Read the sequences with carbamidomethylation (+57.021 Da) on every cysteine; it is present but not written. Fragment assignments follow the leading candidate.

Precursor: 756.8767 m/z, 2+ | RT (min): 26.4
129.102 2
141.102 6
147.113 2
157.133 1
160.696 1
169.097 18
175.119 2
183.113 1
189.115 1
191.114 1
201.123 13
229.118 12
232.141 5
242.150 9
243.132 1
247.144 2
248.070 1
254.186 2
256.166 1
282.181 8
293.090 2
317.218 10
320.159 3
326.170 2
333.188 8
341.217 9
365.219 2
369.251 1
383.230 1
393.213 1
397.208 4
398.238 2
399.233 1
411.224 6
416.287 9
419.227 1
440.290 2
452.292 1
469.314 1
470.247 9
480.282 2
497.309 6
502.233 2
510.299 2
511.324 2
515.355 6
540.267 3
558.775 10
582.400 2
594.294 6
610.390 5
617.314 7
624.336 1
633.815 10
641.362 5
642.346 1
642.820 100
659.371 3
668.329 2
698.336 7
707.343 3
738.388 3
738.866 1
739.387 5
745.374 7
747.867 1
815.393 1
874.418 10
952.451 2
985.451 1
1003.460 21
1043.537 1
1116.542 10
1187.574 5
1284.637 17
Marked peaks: {"internal PA-CO": 141.102, "internal PA": 169.097, "y1": 175.119, "a2": 201.123, "b2": 229.118, "y2": 232.141, "internal IE": 243.132, "internal PAI": 282.181, "b3": 326.170, "y3": 333.188, "b4": 397.208, "internal EPAI": 411.224, "y4": 470.247, "y8 2+": 502.233, "internal PAIEE": 540.267, "y9 2+": 558.775, "y10 2+": 594.294, "y5": 617.314, "y11-H2O 2+": 633.815, "y11 2+": 642.820, "internal PAIEEQ": 668.329, "y12-H2O 2+": 698.336, "y12 2+": 707.343, "y6": 745.374, "p-H2O 2+": 747.867, "y7": 874.418, "y8-H2O": 985.451, "y8": 1003.460, "y9": 1116.542, "y10": 1187.574, "y11": 1284.637}
Best hit: VEPAIEEQFHTGR
Probability: 0.99
Modifications: none
Elemental formula: C66H101N19O22
Calculated mass: 1511.7369 Da
Matched intensity: 72%
Cleavages seen: 12 of 12
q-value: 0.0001
Protein: 40S ribosomal protein S8 (PSYICH_LOCUS3576, A0A9P0GAX2)
Position in protein: 158-170
Observed mass: 1511.739 Da
Order taken from the database: none

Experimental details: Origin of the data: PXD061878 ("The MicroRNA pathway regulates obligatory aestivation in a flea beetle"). Sample organism: Psylliodes chrysocephalus. Sample details: material: whole body, adult females (pool of 4). Digestion enzyme: trypsin. MS/MS on Q Exactive, fragmentation by HCD.